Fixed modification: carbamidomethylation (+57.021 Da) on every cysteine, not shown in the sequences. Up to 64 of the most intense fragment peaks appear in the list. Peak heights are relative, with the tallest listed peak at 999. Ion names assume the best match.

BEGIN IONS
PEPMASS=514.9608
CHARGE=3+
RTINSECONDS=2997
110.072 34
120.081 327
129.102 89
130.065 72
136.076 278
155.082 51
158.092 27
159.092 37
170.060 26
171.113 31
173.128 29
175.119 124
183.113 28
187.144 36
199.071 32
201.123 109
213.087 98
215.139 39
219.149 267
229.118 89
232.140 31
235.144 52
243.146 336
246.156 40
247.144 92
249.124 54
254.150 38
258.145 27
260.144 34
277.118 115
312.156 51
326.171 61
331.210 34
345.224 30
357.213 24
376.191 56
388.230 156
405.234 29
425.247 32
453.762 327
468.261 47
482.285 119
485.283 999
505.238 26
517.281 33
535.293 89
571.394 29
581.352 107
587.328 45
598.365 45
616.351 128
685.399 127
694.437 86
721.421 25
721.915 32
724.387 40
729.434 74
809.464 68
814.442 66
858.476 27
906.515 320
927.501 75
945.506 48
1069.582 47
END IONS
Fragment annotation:
175.119	y1
232.140	y2
331.210	y3
388.230	y4
485.283	y5
243.146	y5++
598.365	y6
685.399	y7
814.442	y8
260.144	b2
517.281	b5
616.351	b6
729.434	b7
858.476	b8
945.506	b9
158.092	y1-NH3
468.261	y5-NH3
927.501	b9-H2O
155.082	int(PG)
171.113	int(AV)
173.128	int(SL-CO)
183.113	int(SL-H2O)
201.123	int(SL)
254.150	int(PGV)
258.145	int(VSA)
357.213	int(VSAV)
Call: MKVSAVLESLPGVGR
Probability: 99%
Lower-ranked matches: none in contention
PTMs: none
Elemental formula: C67H119N19O20S
Precursor error: +0.4 ppm
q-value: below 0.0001
Protein: Integration host factor-like protein (Partial) putative coiled-coil domain (FRAAL5232, Q0RF83)
Location: 62-76
Precursor neutral mass: 1541.861 Da
Apparently also in the isolation window: VFEVYPDIVHVAR, 3+, precursor 515.28. Ions: y2 246.156, b2 247.144, y3 345.224, y4 482.285, y5 581.352, y6 694.437, y7 809.464, y8 906.515, y9 1069.582

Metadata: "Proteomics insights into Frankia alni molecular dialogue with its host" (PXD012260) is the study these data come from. Species sampled: Frankia alni ACN14a. Conditions of this sample: strain: ACN14a. Digestion was done with trypsin. Analysis was carried out on Q Exactive.